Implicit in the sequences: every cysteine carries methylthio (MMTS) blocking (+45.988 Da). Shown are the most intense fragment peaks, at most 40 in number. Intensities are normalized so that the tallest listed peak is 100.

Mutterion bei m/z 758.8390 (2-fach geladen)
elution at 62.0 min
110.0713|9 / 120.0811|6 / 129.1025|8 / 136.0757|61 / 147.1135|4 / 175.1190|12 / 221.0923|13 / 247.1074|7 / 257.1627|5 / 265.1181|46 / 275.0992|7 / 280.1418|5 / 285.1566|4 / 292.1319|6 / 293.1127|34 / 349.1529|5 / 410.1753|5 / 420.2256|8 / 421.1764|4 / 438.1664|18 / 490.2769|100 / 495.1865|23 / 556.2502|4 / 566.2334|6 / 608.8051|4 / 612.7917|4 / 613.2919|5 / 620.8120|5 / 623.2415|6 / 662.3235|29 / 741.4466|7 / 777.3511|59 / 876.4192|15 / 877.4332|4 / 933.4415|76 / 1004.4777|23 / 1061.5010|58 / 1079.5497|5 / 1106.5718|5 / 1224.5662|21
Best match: EYYGAGVDGDPAFR [near certain]
Molecular formula: C68H93N17O23
Monoisotopic mass: 1515.6630 Da
Mass error: +0.3 ppm
Backbone bonds with an ion: 9 of 13
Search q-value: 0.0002
Precursor neutral mass: 1515.663 Da
Residues whose order the peaks leave open: E1-Y2, G9-D10, P11-F13
Assignments:
y1 +R: 175.1190
y4 +PAF: 490.2769
y6 +GD: 662.3235
y7 +D: 777.3511
y8 +V: 876.4192
y9 +G: 933.4415
y10 +A: 1004.4777
y11 +G: 1061.5010
y12 +Y: 1224.5662
b2 +EY: 293.1127
b2-H2O: 275.0992
b3-H2O: 438.1664
b4-H2O: 495.1865
b6-H2O: 623.2415
a2: 265.1181
internal-YG: 221.0923
internal-GAGV: 285.1566
internal-YGAG: 349.1529
imm(F): 120.0811
imm(Y): 136.0757

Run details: The sample derives from Rattus norvegicus. Conditions of this sample: strain: BXH6 recombinant inbred; material: liver; genotype: Tuft1 nonsense mutant. Protease for the digest: trypsin. The mass spectrometer used was Orbitrap Exploris 480, with HCD as the fragmentation method.